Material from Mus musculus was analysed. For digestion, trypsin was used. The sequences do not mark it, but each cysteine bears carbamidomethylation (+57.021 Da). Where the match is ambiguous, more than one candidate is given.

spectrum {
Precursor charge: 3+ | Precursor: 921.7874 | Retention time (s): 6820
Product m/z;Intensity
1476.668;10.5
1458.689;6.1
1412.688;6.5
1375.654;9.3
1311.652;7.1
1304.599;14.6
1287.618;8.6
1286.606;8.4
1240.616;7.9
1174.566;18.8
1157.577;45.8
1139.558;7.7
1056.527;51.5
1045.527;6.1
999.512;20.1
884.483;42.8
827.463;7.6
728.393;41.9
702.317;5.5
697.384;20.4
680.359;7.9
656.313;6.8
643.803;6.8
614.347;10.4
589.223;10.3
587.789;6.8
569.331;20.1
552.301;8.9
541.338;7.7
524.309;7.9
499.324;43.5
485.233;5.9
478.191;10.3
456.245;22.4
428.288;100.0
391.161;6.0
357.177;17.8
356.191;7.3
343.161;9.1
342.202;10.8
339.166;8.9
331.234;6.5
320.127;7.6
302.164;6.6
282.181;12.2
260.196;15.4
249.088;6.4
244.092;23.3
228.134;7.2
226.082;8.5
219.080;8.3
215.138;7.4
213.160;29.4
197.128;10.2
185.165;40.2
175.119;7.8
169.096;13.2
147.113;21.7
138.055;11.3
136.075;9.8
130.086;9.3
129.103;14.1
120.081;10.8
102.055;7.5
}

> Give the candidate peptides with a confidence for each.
{"IVENLQSFNEITAM[Oxidation]TGDGVNDAPALK": "near certain, 99%"}

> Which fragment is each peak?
[(102.055, "immonium E"), (120.081, "immonium F"), (129.103, "y1-H2O"), (130.086, "y1-NH3"), (147.113, "y1"), (169.096, "int AP"), (185.165, "a2"), (197.128, "int IT-H2O"), (213.160, "b2"), (215.138, "int IT"), (219.080, "int AM[Oxidation]"), (226.082, "int EN-H2O"), (228.134, "int NL"), (244.092, "int EN"), (249.088, "int M[Oxidation]T"), (260.196, "y2"), (282.181, "int PAL"), (320.127, "int TAM[Oxidation]"), (331.234, "y3"), (339.166, "int ENL-H2O"), (342.202, "b3"), (343.161, "int VEN"), (356.191, "y7-NH3²⁺"), (357.177, "int ENL"), (391.161, "int FNE"), (428.288, "y4"), (456.245, "b4"), (478.191, "int SFNE"), (485.233, "int ENLQ"), (499.324, "y5"), (541.338, "a5"), (552.301, "b5-NH3"), (569.331, "b5"), (614.347, "y6"), (643.803, "y13-H2O²⁺"), (680.359, "b6-NH3"), (697.384, "b6"), (728.393, "y7"), (827.463, "y8"), (884.483, "y9"), (999.512, "y10"), (1045.527, "b9"), (1056.527, "y11"), (1139.558, "y12-H2O"), (1157.577, "y12"), (1174.566, "b10"), (1240.616, "y13-CH4SO"), (1286.606, "y13-H2O"), (1287.618, "y13-H2O M+1"), (1304.599, "y13"), (1311.652, "y14-CH4SO"), (1375.654, "y14"), (1458.689, "y15-H2O")]